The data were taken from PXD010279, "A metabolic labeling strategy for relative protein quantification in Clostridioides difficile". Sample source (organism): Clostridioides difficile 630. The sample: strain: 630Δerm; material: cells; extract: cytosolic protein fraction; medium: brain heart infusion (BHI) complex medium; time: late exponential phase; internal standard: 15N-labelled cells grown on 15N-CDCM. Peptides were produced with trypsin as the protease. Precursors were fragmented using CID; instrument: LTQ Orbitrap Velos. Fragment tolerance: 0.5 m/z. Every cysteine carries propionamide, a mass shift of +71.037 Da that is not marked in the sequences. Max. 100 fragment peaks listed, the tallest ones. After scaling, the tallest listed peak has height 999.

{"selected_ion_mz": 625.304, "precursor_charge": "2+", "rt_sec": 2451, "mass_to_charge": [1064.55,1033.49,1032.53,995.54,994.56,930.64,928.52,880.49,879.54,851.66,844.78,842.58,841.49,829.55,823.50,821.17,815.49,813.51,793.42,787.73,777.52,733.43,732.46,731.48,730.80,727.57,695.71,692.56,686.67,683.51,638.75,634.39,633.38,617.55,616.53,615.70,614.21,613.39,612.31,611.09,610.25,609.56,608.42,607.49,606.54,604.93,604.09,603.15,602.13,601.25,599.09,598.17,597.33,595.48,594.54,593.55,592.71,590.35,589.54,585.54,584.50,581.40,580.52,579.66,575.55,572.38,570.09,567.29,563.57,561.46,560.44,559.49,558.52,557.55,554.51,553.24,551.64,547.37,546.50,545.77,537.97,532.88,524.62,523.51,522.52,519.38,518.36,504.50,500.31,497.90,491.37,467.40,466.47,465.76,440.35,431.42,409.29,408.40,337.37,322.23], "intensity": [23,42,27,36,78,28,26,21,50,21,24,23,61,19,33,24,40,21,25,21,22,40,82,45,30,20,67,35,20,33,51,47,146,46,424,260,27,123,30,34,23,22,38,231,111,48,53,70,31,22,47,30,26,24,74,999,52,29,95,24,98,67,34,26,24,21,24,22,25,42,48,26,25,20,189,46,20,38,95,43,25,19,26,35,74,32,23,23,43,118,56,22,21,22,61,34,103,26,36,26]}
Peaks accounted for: 322.23: y2 | 409.29: y3 | 546.50: y4 | 633.38: y5 | 732.46: y6 | 879.54: y7 | 994.56: y8 | 497.90: y8^2 | 554.51: y9^2 | 518.36: b5 | 841.49: b8 | 928.52: b9 | 500.31: b5-18 | 823.50: b8-18 | 616.53: precursor-18^2 | 547.37: y4+i | 634.39: y5+i | 733.43: y6+i | 842.58: b8+i | 880.49: y7+i | 995.54: y8+i
Proposed sequence: AAIDM[+15.9949]VSHSFR (prob. 99%)
Modifications: oxidation on M5; Calculated mass: 1248.5921 Da; Share of listed intensity explained: 28%; Bond coverage: 8 of 10; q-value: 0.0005; Source protein: Glucose-6-phosphate isomerase (pgi, Q180C9); Residues: 90-100; Precursor neutral mass: 1248.593 Da; Order not shown by the fragments: F10-R11